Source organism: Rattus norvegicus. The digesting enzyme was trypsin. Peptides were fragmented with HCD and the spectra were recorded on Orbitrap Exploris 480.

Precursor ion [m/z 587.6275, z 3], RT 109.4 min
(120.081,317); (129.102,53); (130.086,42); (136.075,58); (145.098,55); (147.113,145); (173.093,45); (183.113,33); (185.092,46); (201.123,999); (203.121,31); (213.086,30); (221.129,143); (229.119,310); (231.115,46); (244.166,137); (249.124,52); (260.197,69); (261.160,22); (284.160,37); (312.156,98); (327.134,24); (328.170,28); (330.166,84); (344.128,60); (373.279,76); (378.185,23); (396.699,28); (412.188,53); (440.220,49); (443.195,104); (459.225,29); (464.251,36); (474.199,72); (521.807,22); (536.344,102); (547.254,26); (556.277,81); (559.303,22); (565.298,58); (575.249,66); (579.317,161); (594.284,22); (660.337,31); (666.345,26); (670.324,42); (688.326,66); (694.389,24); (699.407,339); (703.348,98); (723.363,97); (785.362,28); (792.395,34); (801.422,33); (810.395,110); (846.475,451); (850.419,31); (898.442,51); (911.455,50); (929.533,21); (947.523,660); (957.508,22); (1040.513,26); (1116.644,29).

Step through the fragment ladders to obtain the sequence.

The 3+ precursor at m/z 587.6275 corresponds to a neutral mass of 1759.861 Da.

Beginning at water plus a proton (19.018), read the y ions from the C-terminus:
y1 147.113: +128.095 = K
y2 244.166: +97.053 = P
y4 464.251: +220.085 = a gap that could be G + Y
y5 565.298: +101.047 = T
y6 666.345: +101.047 = T
y7 723.363: +57.018 = G
y8 810.395: +87.032 = S
y9 911.455: +101.060 = T
Whole peptide (MH+) minus the last y ion: 849.41 = a gap (residues unknown)

Starting from a proton (1.007), the b series reads from the N-terminus:
b2 213.086: +212.079 = a gap that could be D + P
b3 344.128: +131.042 = M
b4 443.195: +99.067 = V
b5 556.277: +113.082 = L/I
b6 703.348: +147.071 = F
b7 850.419: +147.071 = F

Together the steps give <gap 212.079>MVLFFTSGTT<gap 220.085>PK, with each open stretch written as its mass. Leu and Ile weigh the same, so both are written L.

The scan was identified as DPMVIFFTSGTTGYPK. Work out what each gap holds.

212.079 = DP (calculated 212.080)
220.085 = GY (calculated 220.085)
The peptide's calculated mass is 1759.849 Da.

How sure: very strong
Fragment assignments: 120.08 immonium F, 147.11 y1, 244.17 y2, 810.40 y8, 443.20 b4, 703.35 b6, 723.36 y7, 556.28 b5, 344.13 b3, 565.30 y5, 136.08 immonium Y, 129.10 y1-H2O, 911.46 y9, 185.09 a2, 130.09 y1-NH3, 464.25 y4, 792.40 y8-H2O, 850.42 b7, 213.09 b2, 328.17 internal PMV, 396.70 y8-H2O²⁺, 1040.51 y10-H2O, 666.35 y6, 594.28 y11-H2O²⁺